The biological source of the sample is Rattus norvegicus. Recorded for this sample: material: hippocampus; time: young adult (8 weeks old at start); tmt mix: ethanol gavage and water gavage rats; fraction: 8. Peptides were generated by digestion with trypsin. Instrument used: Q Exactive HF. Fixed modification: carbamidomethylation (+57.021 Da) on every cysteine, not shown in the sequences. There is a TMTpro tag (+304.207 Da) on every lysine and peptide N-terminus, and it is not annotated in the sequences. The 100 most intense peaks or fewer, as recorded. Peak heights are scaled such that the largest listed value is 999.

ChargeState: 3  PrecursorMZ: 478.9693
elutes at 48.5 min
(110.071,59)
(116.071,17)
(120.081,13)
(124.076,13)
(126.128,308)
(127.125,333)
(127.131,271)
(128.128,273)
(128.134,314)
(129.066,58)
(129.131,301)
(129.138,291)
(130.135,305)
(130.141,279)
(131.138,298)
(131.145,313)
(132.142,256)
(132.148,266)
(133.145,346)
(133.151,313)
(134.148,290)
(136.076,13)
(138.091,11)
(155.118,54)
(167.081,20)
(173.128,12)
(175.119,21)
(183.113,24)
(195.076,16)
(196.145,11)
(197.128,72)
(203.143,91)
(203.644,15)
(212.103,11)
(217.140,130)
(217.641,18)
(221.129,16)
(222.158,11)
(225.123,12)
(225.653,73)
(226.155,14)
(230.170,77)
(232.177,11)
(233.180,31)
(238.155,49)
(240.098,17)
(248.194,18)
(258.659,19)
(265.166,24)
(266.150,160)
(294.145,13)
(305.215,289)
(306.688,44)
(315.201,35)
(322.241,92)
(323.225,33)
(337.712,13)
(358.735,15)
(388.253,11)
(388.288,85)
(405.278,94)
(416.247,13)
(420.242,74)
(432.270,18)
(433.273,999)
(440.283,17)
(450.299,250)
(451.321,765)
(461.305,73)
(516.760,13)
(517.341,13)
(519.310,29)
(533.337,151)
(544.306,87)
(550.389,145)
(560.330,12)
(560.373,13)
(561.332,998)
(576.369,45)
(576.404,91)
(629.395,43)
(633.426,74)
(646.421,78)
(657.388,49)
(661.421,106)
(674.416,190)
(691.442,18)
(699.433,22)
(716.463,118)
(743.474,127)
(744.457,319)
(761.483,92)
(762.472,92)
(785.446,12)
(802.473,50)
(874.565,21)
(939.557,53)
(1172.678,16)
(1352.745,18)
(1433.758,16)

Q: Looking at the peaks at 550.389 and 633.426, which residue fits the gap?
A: That is a gap of 83.037, so it matches threonine (T) with dehydration (residue mass 83.037).

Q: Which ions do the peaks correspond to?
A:
tag reporter 126.128
tag reporter 127.125
tag reporter 127.131
tag reporter 128.128
tag reporter 128.134
tag reporter 129.131
tag reporter 129.138
tag reporter 130.135
tag reporter 130.141
tag reporter 131.138
tag reporter 131.145
tag reporter 132.142
tag reporter 132.148
tag reporter 133.145
tag reporter 133.151
tag reporter 134.148
int(T(-h2o)V-CO) 155.118
int(T(-h2o)V) 183.113
int(QT(-h2o)) 212.103
intact tag 305.215
a(1) 405.278
b(1) 433.273
y(1) 451.321
a(2) 533.337
b(2)-NH3 544.306
y(2) 550.389
b(2) 561.332
y(3) 633.426
a(3) 646.421
b(3)-NH3 657.388
b(3) 674.416
y(4)-H2O 743.474
y(4)-NH3 744.457
y(4) 761.483
b(4)-NH3 785.446
b(4) 802.473
y(5) 874.565

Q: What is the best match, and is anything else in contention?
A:
  QQLQT(-h2o)VK: probable

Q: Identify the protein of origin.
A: Calcium-dependent secretion activator 1 (Cadps, Q62717), residues 149 to 155.

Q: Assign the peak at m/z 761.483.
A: The ion y(4) accounts for m/z 761.483: the last 4 residues (QTVK), charge 1+.

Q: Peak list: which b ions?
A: b1, b2, b3 and b4.